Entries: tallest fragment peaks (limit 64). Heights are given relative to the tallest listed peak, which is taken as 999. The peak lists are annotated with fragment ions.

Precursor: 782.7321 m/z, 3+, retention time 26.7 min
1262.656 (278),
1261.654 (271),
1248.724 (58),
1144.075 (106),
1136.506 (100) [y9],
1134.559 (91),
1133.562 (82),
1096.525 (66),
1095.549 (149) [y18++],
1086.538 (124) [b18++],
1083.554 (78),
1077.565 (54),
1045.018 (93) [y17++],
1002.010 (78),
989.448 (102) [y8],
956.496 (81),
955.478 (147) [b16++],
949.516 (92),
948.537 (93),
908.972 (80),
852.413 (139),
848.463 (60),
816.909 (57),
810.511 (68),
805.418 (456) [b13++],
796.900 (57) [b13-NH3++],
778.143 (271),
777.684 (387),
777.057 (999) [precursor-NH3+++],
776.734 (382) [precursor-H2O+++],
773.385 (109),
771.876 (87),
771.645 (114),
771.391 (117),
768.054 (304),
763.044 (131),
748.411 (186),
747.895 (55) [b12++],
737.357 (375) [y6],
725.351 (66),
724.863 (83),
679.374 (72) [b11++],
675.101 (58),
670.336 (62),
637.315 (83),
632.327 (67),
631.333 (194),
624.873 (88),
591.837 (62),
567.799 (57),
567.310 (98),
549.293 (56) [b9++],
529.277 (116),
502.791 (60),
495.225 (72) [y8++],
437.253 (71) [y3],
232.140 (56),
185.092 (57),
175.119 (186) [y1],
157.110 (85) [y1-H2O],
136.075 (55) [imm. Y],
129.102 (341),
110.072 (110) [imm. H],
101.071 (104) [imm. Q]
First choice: RTPERVMVQIFHDGNEVYR (0.99)
Mods: none | Elemental formula: C102H160N32O30S | Precursor error: +2.0 ppm | Explained intensity: 43% | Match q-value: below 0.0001 | Protein match: Uncharacterized protein (Amuc_0283, B2UMR9) | Position in protein: 60-78 | Protein's organism: Akkermansia muciniphila

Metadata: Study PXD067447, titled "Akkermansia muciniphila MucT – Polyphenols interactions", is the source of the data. The biological source of the sample is Akkermansia muciniphila ATCC BAA-835. Digestion of the proteins employed trypsin. Spectra were recorded on Orbitrap Exploris 480 using HCD fragmentation.